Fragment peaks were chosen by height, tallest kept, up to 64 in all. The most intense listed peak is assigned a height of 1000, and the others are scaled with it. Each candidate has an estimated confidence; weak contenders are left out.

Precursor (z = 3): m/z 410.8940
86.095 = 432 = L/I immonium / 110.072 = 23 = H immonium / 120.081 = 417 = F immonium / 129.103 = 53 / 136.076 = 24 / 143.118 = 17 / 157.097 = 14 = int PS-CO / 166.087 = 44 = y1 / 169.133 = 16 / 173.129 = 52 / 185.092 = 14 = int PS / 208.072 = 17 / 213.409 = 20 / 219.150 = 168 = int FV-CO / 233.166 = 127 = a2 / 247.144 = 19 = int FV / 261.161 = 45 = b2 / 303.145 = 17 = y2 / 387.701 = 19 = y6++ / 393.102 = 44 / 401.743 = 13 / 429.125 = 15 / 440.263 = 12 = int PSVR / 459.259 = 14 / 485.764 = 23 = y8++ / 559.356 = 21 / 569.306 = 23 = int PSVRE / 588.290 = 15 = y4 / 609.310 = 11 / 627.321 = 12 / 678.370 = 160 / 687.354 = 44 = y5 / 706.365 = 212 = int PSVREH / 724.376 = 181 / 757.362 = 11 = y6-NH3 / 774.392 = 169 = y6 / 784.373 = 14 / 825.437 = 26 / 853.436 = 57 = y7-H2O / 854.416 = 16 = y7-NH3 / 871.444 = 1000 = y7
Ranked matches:
  IFVPSVREHF, probability 99%
Modifications: none | Chemical formula: C59H87N15O14 | Monoisotopic mass: 1229.6557 Da | Precursor error: +3.6 ppm | Bond coverage: 7 of 9 | Protein's organism: Homo sapiens | Measured neutral mass: 1229.660 Da

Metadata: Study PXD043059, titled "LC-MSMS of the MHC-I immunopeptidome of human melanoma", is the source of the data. The sample analysed here came from Homo sapiens. Recorded for this sample: extract: MHC class I immunoprecipitated peptides. No protease step here; the peptides were measured undigested. Measurements were performed with orbitrap as the instrument.